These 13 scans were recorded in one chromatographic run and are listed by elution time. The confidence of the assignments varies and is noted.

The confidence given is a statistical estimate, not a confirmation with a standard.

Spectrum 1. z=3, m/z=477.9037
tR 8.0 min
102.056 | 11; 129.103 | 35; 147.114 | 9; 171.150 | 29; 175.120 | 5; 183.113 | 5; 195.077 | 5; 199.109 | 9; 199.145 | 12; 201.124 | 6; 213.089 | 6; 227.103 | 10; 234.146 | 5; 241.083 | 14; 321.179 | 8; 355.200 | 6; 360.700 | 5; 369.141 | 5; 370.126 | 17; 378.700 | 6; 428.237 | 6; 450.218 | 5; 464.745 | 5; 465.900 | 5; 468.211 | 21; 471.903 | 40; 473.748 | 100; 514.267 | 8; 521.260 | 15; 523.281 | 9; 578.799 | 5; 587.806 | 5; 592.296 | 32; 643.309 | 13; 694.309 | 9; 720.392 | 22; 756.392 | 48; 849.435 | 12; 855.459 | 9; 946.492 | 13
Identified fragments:
147.11,y1
234.15,y2
321.18,y3
450.22,y4
521.26,y5
592.30,y6
720.39,y7
360.70,y7(2+)
849.44,y8
946.49,y9
473.75,y9(2+)
523.28,y10(2+)
587.81,y11(2+)
643.31,b12(2+)
129.10,y1-H2O
464.75,y9-H2O(2+)
578.80,y11-H2O(2+)
241.08,b2-NH3
369.14,b3-H2O
370.13,b3-NH3
468.21,b4-H2O
694.31,b6-H2O
471.90,precursor-H2O(3+)
199.11,internal PE-CO
227.10,internal PE
355.20,internal PEK
102.06,immonium E
Best hit: QEEVPEKAAESSK
Certainty: 90%
Precursor error: +0.3 ppm
Residues the ladder does not order: Q1-E2

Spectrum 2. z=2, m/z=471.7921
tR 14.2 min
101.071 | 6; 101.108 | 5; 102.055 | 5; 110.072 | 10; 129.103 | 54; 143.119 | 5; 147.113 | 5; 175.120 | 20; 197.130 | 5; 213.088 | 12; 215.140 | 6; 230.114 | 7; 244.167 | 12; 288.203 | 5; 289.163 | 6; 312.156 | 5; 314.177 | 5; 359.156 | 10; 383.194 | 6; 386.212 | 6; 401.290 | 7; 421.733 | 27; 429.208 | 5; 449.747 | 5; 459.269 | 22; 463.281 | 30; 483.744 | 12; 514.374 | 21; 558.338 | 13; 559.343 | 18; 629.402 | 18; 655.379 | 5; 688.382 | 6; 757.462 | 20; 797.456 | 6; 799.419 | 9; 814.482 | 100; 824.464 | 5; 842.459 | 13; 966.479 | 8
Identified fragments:
175.12,y1
288.20,y2
401.29,y3
514.37,y4
629.40,y5
757.46,y6
814.48,y7
429.21,b4
655.38,b6
797.46,y7-NH3
101.11,a1
463.28,precursor-NH3(2+)
101.07,immonium Q
Best hit: KGQDLILR
Certainty: 99%
Precursor error: +4.1 ppm
Residues the ladder does not order: none

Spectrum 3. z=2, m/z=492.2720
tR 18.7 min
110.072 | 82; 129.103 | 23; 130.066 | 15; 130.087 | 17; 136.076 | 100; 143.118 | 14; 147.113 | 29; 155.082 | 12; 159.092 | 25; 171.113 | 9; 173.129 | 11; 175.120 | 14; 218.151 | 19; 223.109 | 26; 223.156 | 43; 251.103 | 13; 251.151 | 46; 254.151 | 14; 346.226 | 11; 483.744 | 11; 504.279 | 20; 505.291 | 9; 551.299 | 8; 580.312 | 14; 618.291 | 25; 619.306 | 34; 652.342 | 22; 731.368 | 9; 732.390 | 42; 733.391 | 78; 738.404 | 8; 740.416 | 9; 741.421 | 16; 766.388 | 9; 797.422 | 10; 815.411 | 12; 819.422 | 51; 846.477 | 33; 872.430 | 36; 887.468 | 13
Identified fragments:
147.11,y1
218.15,y2
733.39,y6
846.48,y7
251.15,b2
580.31,b5
766.39,b6
129.10,y1-H2O
130.09,y1-NH3
346.23,b3-H2O
819.42,b7-H2O
223.16,a2
110.07,immonium H
159.09,immonium W
Best hit: HLLESWAK
Certainty: 99%
Precursor error: +5.9 ppm
Residues the ladder does not order: L3-S5
Probable co-eluting peptide: LGYTNVYR [z=2] - b2 171.11, y1 175.12, y4 551.30, y5 652.34, y6 815.41, y7 872.43

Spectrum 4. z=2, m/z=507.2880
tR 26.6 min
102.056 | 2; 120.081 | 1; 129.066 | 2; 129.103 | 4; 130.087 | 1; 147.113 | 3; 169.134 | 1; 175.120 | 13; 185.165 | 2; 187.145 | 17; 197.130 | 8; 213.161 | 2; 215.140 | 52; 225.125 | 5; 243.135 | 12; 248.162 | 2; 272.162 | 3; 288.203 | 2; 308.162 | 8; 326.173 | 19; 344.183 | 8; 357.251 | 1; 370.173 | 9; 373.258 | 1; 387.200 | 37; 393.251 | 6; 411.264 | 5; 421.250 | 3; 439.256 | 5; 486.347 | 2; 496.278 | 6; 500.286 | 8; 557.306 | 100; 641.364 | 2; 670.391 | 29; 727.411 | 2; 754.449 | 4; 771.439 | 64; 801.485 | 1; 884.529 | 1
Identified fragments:
175.12,y1
387.20,y3
500.29,y4
557.31,y5
670.39,y6
771.44,y7
884.53,y8
243.14,b2
344.18,b3
370.17,y3-NH3
225.13,b2-H2O
326.17,b3-H2O
439.26,b4-H2O
496.28,b5-H2O
102.06,a1
215.14,a2
272.16,internal TIG
Best hit: EITIGIPDR
Certainty: 50%
Could also be: ELTIGIPDR, probability 50%
Leucine and isoleucine cannot be told apart here.

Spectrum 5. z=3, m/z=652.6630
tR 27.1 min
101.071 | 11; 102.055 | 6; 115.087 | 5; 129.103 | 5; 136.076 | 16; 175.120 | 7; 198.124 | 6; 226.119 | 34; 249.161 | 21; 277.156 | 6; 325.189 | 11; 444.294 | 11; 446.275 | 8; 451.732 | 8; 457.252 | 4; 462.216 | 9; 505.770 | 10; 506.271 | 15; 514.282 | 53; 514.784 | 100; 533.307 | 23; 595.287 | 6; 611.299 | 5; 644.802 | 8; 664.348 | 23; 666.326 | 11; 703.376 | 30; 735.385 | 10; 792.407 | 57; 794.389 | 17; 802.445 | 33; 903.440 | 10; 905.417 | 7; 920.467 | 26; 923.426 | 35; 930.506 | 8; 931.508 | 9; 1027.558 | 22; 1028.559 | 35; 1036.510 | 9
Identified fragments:
175.12,y1
446.28,y4
533.31,y5
664.35,y6
735.39,y7
792.41,y8
920.47,y9
595.29,b5
666.33,b6
794.39,b7
923.43,b8
462.22,b8(2+)
1036.51,b9
611.30,b11(2+)
903.44,y9-NH3
451.73,y9-H2O(2+)
905.42,b8-H2O
102.06,a1
101.07,immonium Q
Best hit: EVHTQAQELQGAMSTLGR
Certainty: 99%
Precursor error: +7.2 ppm
Residues the ladder does not order: E1-Q5, T15-G17
Probable co-eluting peptide: YLPQVGSDLGVR [z=2] - b2 277.16, y4 444.29, y7 703.38, y8 802.45, y9 930.51, y10 1027.56

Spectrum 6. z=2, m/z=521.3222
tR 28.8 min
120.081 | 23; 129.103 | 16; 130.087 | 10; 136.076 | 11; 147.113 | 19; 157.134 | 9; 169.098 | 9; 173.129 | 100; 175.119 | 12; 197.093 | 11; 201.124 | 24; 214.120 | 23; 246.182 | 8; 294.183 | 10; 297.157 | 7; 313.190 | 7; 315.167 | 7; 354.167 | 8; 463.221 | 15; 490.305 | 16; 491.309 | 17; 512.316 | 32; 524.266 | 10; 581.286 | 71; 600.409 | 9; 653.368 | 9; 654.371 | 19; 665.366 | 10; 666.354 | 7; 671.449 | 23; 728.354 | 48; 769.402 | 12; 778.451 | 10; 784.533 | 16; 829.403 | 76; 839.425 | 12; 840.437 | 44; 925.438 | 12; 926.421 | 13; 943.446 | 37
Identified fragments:
147.11,y1
246.18,y2
600.41,y5
671.45,y6
784.53,y7
129.10,y1-H2O
130.09,y1-NH3
354.17,b3-NH3
665.37,b6-H2O
666.35,b6-NH3
778.45,b7-H2O
512.32,precursor-H2O(2+)
Best hit: QELAQLLVK
Certainty: 99%
Precursor error: +6.6 ppm
Residues the ladder does not order: Q1-E2, Q5-L7
Probable co-eluting peptide: VNTFGWYR [z=2] - y1 175.12, b2 214.12, b3 315.17, y3 524.27, y4 581.29, y5 728.35, y6 829.40, y7 943.45

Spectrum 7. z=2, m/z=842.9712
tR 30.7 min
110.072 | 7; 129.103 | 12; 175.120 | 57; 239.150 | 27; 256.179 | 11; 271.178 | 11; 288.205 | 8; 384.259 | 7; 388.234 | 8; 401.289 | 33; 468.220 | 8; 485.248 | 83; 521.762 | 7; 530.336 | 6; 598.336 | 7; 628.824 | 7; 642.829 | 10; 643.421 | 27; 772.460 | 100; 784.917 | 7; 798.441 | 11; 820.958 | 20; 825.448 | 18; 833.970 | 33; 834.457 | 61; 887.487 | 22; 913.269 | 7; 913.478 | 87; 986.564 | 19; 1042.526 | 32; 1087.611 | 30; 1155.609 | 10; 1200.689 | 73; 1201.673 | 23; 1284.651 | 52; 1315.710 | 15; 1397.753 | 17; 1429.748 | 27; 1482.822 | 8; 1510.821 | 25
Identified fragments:
175.12,y1
288.21,y2
401.29,y3
530.34,y4
643.42,y5
772.46,y6
887.49,y7
986.56,y8
1087.61,y9
1200.69,y10
1315.71,y11
1429.75,y12
256.18,b2
485.25,b4
598.34,b5
798.44,b7
913.48,b8
1042.53,b9
521.76,b9(2+)
1155.61,b10
1284.65,b11
642.83,b11(2+)
1397.75,b12
1510.82,b13
271.18,y2-NH3
384.26,y3-NH3
784.92,y13-NH3(2+)
239.15,b2-NH3
468.22,b4-NH3
1482.82,a13
833.97,precursor-H2O(2+)
834.46,precursor-NH3(2+)
Best hit: VRNDLTVDELEIIR
Certainty: 99%
Precursor error: +7.3 ppm
Residues the ladder does not order: V1-R2

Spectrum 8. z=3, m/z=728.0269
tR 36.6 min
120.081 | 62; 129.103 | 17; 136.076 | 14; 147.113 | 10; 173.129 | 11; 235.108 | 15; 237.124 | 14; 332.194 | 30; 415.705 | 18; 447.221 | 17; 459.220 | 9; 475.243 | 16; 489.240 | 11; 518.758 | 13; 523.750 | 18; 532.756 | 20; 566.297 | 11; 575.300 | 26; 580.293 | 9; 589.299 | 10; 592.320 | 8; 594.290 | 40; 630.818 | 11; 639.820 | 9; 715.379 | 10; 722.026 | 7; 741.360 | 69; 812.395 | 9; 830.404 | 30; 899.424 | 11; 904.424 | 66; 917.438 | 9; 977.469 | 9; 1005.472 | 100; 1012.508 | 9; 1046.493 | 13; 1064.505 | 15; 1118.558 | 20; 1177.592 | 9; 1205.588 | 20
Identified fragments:
147.11,y1
332.19,y3
447.22,y4
594.29,y5
741.36,y6
904.42,y7
1005.47,y8
1118.56,y9
1205.59,y10
715.38,b6
830.40,b7
415.71,b7(2+)
977.47,b8
489.24,b8(2+)
1064.51,b9
532.76,b9(2+)
1177.59,b10
589.30,b10(2+)
639.82,b11(2+)
129.10,y1-H2O
812.40,b7-H2O
1046.49,b9-H2O
523.75,b9-H2O(2+)
580.29,b10-H2O(2+)
630.82,b11-H2O(2+)
722.03,precursor-H2O(3+)
235.11,internal FS
120.08,immonium F
136.08,immonium Y
Best hit: ERDKSVDFSITYFFDGQK
Certainty: 99%
Precursor error: +9.6 ppm
Residues the ladder does not order: E1-V6, G16-Q17

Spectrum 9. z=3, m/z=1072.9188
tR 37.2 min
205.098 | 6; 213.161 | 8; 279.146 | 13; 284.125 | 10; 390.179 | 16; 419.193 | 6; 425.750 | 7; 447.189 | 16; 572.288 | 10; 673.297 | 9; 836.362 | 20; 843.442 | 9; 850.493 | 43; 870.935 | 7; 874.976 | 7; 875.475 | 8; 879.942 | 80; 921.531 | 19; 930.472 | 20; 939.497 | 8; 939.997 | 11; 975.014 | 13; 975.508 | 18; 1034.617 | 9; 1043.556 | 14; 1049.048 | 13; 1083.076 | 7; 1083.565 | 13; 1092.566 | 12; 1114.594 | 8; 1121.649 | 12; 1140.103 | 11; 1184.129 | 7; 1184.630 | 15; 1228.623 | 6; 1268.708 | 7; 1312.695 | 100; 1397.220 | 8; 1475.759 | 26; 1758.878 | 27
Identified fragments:
850.49,y8
425.75,y8(2+)
921.53,y9
1034.62,y10
1121.65,y11
1268.71,y12
930.47,y17(2+)
213.16,b2
874.98,b16(2+)
939.50,b17(2+)
975.01,b18(2+)
1184.13,b22(2+)
1140.10,b21-NH3(2+)
875.48,b16(2+)+i
940.00,b17(2+)+i
975.51,b18(2+)+i
1184.63,b22(2+)+i
Best hit: VLIVSHLGRPVEGEFDEAFSLAPVAAHLSR
Certainty: 90%
Precursor error: +7.9 ppm
Residues the ladder does not order: V1-L2, I3-G13, E14-D16, P23-R30

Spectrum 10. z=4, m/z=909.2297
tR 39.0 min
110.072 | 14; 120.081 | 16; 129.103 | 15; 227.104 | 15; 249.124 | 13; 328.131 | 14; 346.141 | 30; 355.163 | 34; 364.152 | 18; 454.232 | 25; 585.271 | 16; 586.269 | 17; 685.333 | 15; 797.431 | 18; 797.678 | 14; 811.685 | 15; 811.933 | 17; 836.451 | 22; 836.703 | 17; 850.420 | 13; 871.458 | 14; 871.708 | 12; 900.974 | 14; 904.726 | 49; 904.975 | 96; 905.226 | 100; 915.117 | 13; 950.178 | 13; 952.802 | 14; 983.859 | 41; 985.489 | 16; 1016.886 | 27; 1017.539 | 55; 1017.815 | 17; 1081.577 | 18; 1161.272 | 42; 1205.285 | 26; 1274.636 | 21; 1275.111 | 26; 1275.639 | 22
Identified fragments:
950.18,y26(3+)
983.86,y27(3+)
1016.89,y28(3+)
1081.58,y30(3+)
586.27,b5
685.33,b6
904.73,precursor-H2O(4+)
904.98,precursor-NH3(4+)
110.07,immonium H
905.23,precursor-NH3(4+)+i
Best hit: EYVGHVTGLAAEIEELASRDNLRGTEEVLAVHR
Certainty: 60%

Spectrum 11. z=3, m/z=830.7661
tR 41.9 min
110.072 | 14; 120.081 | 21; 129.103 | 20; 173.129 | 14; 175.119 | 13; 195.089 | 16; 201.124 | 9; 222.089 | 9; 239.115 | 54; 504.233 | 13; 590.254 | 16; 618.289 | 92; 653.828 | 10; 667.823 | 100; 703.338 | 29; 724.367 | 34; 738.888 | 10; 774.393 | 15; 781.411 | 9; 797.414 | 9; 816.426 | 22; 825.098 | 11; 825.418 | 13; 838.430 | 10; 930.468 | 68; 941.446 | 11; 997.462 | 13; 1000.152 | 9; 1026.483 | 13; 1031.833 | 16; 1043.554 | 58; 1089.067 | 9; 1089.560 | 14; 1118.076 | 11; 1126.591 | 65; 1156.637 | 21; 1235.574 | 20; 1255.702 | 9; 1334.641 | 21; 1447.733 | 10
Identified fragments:
590.25,y5
703.34,y6
816.43,y7
930.47,y8
1043.55,y9
1156.64,y10
1255.70,y11
1126.59,y20(2+)
239.12,b2
504.23,b9(2+)
1235.57,b11
618.29,b11(2+)
1334.64,b12
667.82,b12(2+)
1447.73,b13
724.37,b13(2+)
1089.07,y19-H2O(2+)
1089.56,y19-NH3(2+)
1118.08,y20-NH3(2+)
195.09,internal HG
110.07,immonium H
Best hit: THGVDRPEDIDVIINLLRENDG
Certainty: 90%
Precursor error: +10.2 ppm
Residues the ladder does not order: T1-H2, G3-D9, I10-D11, R18-G22

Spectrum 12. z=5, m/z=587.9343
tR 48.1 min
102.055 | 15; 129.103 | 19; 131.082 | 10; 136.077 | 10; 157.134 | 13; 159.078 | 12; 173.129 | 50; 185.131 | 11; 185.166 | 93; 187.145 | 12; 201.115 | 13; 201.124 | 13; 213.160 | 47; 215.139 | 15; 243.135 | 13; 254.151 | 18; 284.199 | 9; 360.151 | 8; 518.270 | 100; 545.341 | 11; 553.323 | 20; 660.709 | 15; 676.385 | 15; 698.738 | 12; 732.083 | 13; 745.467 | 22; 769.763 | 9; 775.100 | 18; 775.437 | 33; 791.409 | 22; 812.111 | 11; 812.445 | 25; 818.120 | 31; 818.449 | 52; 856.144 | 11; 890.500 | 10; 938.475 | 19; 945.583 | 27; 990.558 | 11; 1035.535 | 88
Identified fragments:
545.34,y4
676.39,y5
791.41,y6
938.48,y7
1035.54,y8
518.27,y8(2+)
890.50,y14(2+)
990.56,y16(2+)
660.71,y16(3+)
732.08,y18(3+)
775.10,y19(3+)
818.12,y20(3+)
213.16,b2
284.20,b3
185.17,a2
131.08,internal AS-CO
157.13,internal LA-CO
159.08,internal AS
173.13,internal SI-CO
185.13,internal LA
187.15,internal TL-CO
201.12,internal SI
215.14,internal TL
243.14,internal IE
102.06,immonium E
775.44,y19(3+)+i
818.45,y20(3+)+i
Best hit: VLASIEETLSIKIKDFLPFDMEKLR
Certainty: 99%
Precursor error: +7.2 ppm
Residues the ladder does not order: V1-L2, S4-I5, T8-L9, S10-I11, K12-L17, E22-R25

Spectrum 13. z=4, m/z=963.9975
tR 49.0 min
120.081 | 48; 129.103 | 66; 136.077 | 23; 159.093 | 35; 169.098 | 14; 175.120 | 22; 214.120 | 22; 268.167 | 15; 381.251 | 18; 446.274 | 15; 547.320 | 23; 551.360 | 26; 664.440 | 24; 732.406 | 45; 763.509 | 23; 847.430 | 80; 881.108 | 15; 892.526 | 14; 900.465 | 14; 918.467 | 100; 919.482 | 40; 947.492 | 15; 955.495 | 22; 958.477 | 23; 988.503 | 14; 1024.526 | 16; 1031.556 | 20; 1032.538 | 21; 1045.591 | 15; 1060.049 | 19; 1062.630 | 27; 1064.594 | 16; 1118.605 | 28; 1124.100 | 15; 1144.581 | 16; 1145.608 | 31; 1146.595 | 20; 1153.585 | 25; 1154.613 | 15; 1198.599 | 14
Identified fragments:
175.12,y1
446.27,y4
547.32,y5
732.41,y7
847.43,y8
918.47,y9
1031.56,y10
1145.61,y11
268.17,b3
381.25,b4
551.36,b6
664.44,b7
763.51,b8
1062.63,b11
900.47,y9-H2O
1045.59,b11-NH3
169.10,internal AP
214.12,internal VN
120.08,immonium F
159.09,immonium W
Best hit: VAPLGLLVNGQPSWNTGQWAFEGGDLNLADGQTGTLR
Certainty: 90%
Precursor error: +9.8 ppm
Residues the ladder does not order: V1-P3, G5-L6, N9-Q11, P12-L26, G31-Q32, G34-L36

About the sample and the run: Species listed for the study: Nitratidesulfovibrio vulgaris str. Hildenborough and Methanococcus maripaludis S2. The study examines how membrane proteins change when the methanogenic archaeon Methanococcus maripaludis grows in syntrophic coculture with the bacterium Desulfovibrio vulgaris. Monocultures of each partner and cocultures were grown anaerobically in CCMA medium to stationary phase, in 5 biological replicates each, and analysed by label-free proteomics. The sample: material: whole cells; medium: CCMA medium, anaerobic, 37 °C; time: stationary phase. The protease used was trypsin. Instrument: Orbitrap Exploris 480, HCD.